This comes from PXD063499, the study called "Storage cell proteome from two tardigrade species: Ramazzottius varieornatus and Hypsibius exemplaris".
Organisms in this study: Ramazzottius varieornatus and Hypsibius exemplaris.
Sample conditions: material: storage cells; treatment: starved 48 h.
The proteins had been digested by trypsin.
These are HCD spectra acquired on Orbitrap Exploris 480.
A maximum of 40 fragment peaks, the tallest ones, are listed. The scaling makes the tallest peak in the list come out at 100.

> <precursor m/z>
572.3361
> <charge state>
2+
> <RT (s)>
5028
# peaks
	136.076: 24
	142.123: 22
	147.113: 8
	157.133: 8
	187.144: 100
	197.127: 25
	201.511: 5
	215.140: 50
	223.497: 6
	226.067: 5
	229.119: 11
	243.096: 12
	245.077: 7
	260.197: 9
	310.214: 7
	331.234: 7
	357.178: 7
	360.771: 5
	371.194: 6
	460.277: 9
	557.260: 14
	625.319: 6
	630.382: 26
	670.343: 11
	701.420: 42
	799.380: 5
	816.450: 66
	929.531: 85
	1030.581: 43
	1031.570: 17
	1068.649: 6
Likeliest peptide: ITLDAGLEAIK
Confidence: confident
Other contenders: n/a
PTMs: none
Monoisotopic mass: 1142.6547 Da
Mass error: +2.6 ppm
Explained intensity: 77%
Source protein: Vacuolar protein sorting-associated protein 13 (RvY_17060-1, A0A1D1W7X1)
Residues: 292-302
Identified fragments:
* 187.144 = a2
* 929.531 = y9
* 816.450 = y8
* 215.140 = b2
* 1030.581 = y10
* 701.420 = y7
* 630.382 = y6
* 197.127 = b2-18
* 229.119 = int. LD
* 260.197 = y2
* 460.277 = y4
* 147.113 = y1
* 357.178 = int. LDAG
* 331.234 = y3
* 310.214 = b3-18
* 371.194 = int. AGLE